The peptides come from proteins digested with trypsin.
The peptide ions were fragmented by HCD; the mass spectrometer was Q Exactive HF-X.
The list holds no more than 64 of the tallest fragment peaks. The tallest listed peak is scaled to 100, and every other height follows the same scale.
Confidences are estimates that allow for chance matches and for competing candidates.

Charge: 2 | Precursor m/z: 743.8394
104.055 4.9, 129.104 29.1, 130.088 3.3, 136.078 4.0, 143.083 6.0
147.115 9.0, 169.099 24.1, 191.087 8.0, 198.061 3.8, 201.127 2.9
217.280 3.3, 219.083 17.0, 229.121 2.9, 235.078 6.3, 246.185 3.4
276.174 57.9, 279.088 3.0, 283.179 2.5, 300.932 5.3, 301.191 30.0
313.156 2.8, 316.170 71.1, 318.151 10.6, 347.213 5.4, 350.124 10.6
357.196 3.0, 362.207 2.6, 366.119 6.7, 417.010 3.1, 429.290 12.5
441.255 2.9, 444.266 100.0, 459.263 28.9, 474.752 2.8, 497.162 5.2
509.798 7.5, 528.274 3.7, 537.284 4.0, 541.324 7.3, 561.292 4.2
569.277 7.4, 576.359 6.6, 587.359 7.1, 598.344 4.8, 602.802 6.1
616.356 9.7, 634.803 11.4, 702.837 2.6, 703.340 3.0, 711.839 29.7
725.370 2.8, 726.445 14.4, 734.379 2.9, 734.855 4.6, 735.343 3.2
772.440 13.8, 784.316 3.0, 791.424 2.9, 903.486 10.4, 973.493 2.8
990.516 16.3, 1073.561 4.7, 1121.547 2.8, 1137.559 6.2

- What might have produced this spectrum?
  SMMM(ox)SMGQKPSQK (95%)

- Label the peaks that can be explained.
  104.055 (imm M); 129.104 (y1-H2O+); 130.088 (y1-NH3+); 147.115 (y1+); 191.087 (a2+); 219.083 (b2+); 313.156 (int. PSQ); 350.124 (b3+); 362.207 (y3+); 366.119 (int. MM(ox)S); 441.255 (y4-H2O+); 459.263 (y4+); 497.162 (b4+); 537.284 (y10-CH4SO++); 569.277 (y10++); 587.359 (y5+); 602.802 (y11-CH4SO++); 634.803 (y11++); 711.839 (precursor-CH4SO++); 772.440 (y7+); 903.486 (y8+); 973.493 (y9-NH3+); 990.516 (y9+); 1073.561 (y10-CH4SO+); 1137.559 (y10+)

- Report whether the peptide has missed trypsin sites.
  None present.

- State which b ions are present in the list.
  b2, b3 and b4.

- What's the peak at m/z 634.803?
  The peak at m/z 634.803 belongs to y11++, i.e. the last 11 residues (MMSMGQKPSQK), charge 2+.

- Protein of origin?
  UPF0154 protein KIJ07_06530 (KIJ07_06530, A0ABS7V558, Leuconostoc gelidum), residues 48 to 60; it is shared, with other genes numbering 1.